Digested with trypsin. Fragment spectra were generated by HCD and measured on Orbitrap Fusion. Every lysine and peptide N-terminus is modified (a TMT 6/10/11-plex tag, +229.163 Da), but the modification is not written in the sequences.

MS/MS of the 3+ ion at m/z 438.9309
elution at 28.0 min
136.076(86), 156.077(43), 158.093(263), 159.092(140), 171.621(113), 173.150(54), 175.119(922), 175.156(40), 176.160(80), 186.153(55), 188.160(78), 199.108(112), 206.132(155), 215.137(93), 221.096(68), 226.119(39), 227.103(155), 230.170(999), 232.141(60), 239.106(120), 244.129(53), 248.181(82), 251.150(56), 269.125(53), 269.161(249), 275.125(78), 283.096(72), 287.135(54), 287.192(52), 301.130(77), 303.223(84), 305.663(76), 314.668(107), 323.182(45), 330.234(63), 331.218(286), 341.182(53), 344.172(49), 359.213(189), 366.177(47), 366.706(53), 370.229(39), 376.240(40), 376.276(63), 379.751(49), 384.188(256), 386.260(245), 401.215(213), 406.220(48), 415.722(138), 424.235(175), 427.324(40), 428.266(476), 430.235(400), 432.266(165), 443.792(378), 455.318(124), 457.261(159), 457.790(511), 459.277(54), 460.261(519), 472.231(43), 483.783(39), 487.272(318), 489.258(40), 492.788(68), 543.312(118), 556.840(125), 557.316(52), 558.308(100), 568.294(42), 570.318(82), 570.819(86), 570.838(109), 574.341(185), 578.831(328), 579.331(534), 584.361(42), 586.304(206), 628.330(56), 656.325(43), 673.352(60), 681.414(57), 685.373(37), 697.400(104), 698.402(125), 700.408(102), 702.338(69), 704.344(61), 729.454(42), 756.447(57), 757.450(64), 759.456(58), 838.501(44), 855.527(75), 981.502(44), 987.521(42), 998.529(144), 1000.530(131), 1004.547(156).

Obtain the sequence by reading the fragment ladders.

Given a precursor m/z of 438.9309 and a charge of 3+, the neutral mass equals 1313.771 Da.

y ladder (C-terminus first), start = water + proton (19.018):
y1 175.119: +156.101 = R
y3 401.215: +226.096 = a mass that would fit E + P
y5 855.527: +454.312 = a mass that would fit K(+229.16) + P
From the final y ion to the whole peptide (MH+): 459.25 = a mass that would fit E + T, after taking off the terminal +229.16

b ions: N-terminus first, starting mass one proton (1.007):
b1 331.218: +330.211 = T with the terminal +229.16
b2 460.261: +129.043 = E
b3 557.316: +97.055 = P

From b 557.316, y 401.215 and the neutral mass: 357.25 = K(+229.16)

Putting the steps together: TEPK(226.096 Da)R. This is not a full sequence.

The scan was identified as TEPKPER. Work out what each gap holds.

226.096 = PE (calculated 226.095)
Peptide mass: 1313.771 Da (calculated).

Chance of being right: 85%
Fragment matches:
m/z 158.093: y1-NH3
m/z 175.119: y1
m/z 230.170: intact tag
m/z 287.135: y2-NH3
m/z 303.223: a1
m/z 331.218: b1
m/z 384.188: y3-NH3
m/z 401.215: y3
m/z 428.266: y5++
m/z 432.266: a2
m/z 457.790: b4++
m/z 460.261: b2
m/z 483.783: y6-H2O++
m/z 492.788: y6++
m/z 557.316: b3
m/z 570.838: b6++
m/z 584.361: int EPK
m/z 681.414: int EPKP
m/z 838.501: y5-NH3
m/z 855.527: y5